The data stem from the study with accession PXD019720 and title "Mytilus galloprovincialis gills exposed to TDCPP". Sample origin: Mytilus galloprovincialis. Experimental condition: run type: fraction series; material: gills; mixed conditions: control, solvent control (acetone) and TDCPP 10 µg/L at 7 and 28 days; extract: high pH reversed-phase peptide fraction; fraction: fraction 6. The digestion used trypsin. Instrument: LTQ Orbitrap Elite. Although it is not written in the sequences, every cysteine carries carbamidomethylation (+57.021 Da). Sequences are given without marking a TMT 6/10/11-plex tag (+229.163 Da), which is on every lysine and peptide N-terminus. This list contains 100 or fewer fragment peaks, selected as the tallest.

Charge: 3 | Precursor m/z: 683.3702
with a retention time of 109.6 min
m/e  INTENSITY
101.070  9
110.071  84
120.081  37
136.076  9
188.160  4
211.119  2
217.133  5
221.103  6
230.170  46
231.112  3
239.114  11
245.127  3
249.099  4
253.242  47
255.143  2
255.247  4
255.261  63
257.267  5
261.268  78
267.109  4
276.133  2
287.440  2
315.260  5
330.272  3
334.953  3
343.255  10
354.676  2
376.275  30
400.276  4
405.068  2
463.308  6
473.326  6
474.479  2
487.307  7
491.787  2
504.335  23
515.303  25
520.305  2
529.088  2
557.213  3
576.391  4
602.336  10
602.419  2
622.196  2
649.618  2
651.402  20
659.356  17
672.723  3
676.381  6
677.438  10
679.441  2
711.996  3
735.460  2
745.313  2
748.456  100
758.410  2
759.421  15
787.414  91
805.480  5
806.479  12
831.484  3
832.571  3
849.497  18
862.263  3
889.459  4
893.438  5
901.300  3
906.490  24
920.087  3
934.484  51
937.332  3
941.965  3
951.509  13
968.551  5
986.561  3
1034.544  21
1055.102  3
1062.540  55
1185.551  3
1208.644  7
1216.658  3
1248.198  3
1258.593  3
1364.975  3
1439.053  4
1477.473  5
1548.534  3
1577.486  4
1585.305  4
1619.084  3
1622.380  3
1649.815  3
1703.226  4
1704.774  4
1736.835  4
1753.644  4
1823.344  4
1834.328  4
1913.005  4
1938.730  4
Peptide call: IGDSGQFQHTPFQK - near certain, 99%
PTMs: only the fixed ones | Calculated mass: 2047.0893 Da | Precursor error: -0.2 ppm | Bond coverage: 13 of 13 | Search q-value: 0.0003 | Protein's organism: Mytilus galloprovincialis | Order taken from the database: none
Ion assignments: 101.070 imm(Q); 110.071 imm(H); 120.081 imm(F); 211.119 int(HT-CO); 217.133 int(PF-CO); 221.103 int(HT-H2O); 230.170 intact tag; 239.114 int(HT); 245.127 int(PF); 276.133 int(QF); 315.260 a1; 343.255 b1; 376.275 y1; 400.276 b2; 487.307 a3; 504.335 y2; 515.303 b3; 602.336 b4; 651.402 y3; 659.356 b5; 748.456 y4; 759.421 a6; 787.414 b6; 849.497 y5; 906.490 a7; 934.484 b7; 968.551 y6-H2O; 986.561 y6; 1034.544 a8; 1062.540 b8